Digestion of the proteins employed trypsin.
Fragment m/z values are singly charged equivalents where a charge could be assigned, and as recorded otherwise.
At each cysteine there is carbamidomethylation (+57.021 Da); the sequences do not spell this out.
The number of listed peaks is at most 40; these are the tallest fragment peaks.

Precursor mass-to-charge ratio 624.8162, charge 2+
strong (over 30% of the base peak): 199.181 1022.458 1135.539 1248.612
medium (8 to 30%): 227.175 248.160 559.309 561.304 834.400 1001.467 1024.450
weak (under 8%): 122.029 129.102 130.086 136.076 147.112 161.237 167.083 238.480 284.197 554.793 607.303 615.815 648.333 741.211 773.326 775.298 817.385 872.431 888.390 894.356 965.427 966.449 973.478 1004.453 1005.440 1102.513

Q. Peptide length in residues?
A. 11 residues long.

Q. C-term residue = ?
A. Lysine (K).

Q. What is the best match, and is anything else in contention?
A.
#1 LLGMGERDETK	secure, 99%

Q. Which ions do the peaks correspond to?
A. 1022.458: y9, 1135.539: y10, 199.181: a2, 834.400: y7, 1001.467: b9, 248.160: y2, 227.175: b2, 284.197: b3, 147.112: y1, 1102.513: b10, 973.478: a9, 1005.440: y9-NH3, 965.427: y8, 615.815: p-H2O++, 1004.453: y9-H2O, 872.431: b8, 129.102: y1-H2O, 130.086: y1-NH3, 648.333: y5

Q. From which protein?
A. Malonate--CoA ligase ACSF3, mitochondrial (LOC118277378, A0A9R0DG07, Spodoptera frugiperda), residues 299 to 309 (shared; other genes: 2).